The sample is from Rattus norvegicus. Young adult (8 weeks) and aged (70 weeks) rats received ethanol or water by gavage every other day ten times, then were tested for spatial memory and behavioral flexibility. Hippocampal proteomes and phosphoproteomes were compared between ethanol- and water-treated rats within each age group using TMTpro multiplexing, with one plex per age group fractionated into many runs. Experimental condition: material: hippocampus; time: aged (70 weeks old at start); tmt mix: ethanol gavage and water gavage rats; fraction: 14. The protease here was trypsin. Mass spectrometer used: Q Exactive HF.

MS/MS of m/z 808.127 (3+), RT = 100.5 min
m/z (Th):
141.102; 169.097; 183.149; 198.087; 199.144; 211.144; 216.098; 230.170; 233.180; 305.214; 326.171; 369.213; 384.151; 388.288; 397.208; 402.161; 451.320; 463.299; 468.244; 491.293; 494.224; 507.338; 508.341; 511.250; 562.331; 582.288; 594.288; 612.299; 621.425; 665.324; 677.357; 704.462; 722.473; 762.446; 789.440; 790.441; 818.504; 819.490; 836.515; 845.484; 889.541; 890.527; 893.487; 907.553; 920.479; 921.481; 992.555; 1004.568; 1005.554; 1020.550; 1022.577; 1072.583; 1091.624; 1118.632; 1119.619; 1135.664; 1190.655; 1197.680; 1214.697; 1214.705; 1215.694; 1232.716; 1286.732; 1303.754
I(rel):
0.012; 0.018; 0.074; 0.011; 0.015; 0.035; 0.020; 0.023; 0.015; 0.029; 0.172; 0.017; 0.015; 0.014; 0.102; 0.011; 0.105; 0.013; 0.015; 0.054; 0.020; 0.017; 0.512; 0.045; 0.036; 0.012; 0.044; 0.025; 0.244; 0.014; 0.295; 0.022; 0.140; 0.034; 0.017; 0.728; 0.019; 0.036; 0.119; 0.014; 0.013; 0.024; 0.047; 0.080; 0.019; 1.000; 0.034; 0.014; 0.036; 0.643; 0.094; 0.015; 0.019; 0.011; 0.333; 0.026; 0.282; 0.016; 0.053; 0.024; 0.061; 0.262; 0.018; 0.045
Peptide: [+304.2071]-WADLMVVAPLDANTLGK[+304.2071], secure
Molecular formula: C98[13C]14H182N22[15N]4O30S
Calculated mass: 2421.3587 Da
Share of listed intensity explained: 95%
Bond coverage: 16 of 16
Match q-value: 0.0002
Ions assigned: 141.102 [internal AP-CO]; 169.097 [internal AP]; 183.149 [internal PL-CO]; 198.087 [internal NT-H2O]; 199.144 [internal VV]; 211.144 [internal PL]; 216.098 [internal NT]; 305.214 [tag ion]; 326.171 [internal PLD]; 397.208 [internal APLD]; 402.161 [internal DANT]; 451.320 [y1]; 463.299 [a1]; 491.293 [b1]; 508.341 [y2]; 511.250 [internal PLDAN]; 562.331 [b2]; 612.299 [internal PLDANT]; 621.425 [y3]; 677.357 [b3]; 704.462 [y4-H2O]; 722.473 [y4]; 762.446 [a4]; 790.441 [b4]; 818.504 [y5-H2O]; 819.490 [y5-NH3]; 836.515 [y5]; 889.541 [y6-H2O]; 890.527 [y6-NH3]; 893.487 [a5]; 907.553 [y6]; 921.481 [b5]; 992.555 [a6]; 1004.568 [y7-H2O]; 1005.554 [y7-NH3]; 1020.550 [b6]; 1022.577 [y7]; 1091.624 [a7]; 1118.632 [y8-NH3]; 1119.619 [b7]; 1135.664 [y8]; 1190.655 [b8]; 1214.705 [y9-H2O]; 1215.694 [y9-NH3]; 1232.716 [y9]; 1286.732 [y10-NH3]; 1303.754 [y10]